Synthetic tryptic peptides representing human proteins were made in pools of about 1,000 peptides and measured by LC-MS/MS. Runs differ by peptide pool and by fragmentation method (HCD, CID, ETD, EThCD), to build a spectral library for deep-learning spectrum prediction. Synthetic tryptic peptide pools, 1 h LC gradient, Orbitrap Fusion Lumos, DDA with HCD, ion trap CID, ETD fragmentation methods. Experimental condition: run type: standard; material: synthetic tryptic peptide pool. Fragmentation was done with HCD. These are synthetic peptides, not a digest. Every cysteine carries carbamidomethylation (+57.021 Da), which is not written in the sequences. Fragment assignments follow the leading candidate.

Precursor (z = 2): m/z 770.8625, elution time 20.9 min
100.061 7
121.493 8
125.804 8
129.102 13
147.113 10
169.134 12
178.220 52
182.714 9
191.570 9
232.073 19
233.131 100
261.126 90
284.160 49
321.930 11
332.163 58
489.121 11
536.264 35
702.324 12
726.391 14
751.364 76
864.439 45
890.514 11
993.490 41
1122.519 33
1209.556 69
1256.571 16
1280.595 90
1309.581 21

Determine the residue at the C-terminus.
K (lysine).

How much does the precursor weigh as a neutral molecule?
The value is 1539.710 Da, the product of (m/z − 1.00728) and 2.

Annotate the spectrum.
- y_1-H2O, 129.102
- y_1, 147.113
- a_2, 233.131
- b_2, 261.126
- b_3, 332.163
- y_6, 536.264
- y_8, 751.364
- y_9, 864.439
- y_10, 993.490
- y_11, 1122.519
- y_12, 1209.556
- y_13, 1280.595

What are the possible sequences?
M[Oxidation]LASEELSQSGGSTK
Probability correct: 0.99

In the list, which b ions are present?
b2 and b3.

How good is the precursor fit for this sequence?
The m/z should be 770.8616 in theory, so the error is +1.2 ppm.